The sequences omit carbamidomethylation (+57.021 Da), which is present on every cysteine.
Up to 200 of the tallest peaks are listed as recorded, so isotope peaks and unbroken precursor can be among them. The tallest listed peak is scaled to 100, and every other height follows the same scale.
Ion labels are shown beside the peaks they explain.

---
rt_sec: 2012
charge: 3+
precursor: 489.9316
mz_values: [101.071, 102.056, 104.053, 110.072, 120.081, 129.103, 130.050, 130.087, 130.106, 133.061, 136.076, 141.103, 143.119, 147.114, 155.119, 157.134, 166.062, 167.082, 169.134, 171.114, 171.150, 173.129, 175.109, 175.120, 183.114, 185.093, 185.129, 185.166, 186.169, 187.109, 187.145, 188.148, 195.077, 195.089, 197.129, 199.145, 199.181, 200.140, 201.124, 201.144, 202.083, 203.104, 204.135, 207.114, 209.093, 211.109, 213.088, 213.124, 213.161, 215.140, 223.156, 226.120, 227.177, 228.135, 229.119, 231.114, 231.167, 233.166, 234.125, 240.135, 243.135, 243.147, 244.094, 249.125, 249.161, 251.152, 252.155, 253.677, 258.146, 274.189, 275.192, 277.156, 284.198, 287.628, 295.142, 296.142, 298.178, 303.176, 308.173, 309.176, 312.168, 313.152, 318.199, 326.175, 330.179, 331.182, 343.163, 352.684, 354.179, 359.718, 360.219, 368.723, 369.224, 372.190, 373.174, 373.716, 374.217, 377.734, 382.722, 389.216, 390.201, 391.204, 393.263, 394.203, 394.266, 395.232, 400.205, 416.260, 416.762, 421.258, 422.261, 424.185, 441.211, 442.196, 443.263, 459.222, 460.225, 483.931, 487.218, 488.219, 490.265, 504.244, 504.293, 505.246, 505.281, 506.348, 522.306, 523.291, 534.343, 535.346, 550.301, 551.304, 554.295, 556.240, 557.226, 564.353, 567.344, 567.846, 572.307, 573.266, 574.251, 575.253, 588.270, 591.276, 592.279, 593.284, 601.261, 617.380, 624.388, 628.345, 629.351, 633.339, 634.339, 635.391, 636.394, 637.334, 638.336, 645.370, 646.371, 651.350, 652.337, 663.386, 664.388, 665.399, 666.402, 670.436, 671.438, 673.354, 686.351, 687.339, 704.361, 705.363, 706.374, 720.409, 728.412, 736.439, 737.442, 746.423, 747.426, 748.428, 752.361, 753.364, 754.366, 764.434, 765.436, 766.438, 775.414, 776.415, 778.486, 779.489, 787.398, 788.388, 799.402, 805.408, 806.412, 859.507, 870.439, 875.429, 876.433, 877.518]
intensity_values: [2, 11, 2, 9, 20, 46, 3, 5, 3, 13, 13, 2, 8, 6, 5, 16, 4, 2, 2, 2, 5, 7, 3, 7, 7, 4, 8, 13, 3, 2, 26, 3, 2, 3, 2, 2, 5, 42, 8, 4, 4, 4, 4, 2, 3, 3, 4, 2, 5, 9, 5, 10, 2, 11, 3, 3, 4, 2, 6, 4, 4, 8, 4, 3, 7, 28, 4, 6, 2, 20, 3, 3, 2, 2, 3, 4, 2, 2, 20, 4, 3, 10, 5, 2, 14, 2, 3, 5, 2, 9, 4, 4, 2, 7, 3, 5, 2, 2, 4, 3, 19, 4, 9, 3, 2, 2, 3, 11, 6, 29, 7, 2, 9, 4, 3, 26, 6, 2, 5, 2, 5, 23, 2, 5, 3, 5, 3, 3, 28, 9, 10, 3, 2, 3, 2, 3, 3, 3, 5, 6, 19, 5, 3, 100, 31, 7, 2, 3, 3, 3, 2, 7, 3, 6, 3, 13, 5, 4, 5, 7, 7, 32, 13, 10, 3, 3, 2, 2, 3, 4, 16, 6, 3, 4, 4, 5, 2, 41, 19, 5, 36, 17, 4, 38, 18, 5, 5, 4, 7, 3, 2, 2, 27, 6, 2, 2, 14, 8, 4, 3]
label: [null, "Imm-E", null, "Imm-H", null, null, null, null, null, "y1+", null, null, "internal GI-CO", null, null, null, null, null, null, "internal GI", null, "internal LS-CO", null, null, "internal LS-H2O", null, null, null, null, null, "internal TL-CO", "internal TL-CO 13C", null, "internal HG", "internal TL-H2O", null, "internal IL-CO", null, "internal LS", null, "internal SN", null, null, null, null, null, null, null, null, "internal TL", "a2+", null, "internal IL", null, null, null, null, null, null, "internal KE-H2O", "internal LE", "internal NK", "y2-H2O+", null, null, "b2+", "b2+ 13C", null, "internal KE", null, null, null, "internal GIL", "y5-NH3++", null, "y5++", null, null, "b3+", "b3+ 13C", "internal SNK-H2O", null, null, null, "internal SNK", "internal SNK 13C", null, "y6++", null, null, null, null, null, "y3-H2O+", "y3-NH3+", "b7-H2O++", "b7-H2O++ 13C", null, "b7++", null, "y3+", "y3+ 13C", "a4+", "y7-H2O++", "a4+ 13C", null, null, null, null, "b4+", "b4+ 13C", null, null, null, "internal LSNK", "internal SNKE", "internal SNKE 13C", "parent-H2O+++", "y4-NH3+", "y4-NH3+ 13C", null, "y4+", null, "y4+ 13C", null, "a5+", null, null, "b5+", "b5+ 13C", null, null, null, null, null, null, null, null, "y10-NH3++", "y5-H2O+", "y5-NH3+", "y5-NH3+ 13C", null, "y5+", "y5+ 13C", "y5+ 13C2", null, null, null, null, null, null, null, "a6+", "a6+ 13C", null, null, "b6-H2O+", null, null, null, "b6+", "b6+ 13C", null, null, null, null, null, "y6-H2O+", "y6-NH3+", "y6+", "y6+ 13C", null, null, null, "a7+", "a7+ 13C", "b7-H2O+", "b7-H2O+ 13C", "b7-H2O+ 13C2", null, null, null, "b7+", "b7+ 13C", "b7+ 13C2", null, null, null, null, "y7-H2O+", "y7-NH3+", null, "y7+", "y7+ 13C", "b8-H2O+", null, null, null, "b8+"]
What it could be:
- LHGILETLSNKEN - 0.99
PTMs: none | Share of listed intensity explained: 55% | Bonds covered: 10 of 12 | Observed mass: 1466.773 Da

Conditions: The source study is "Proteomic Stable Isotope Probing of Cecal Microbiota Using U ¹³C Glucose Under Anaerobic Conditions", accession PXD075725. For digestion, trypsin was used. Instrument and fragmentation method: Orbitrap Fusion Lumos, HCD.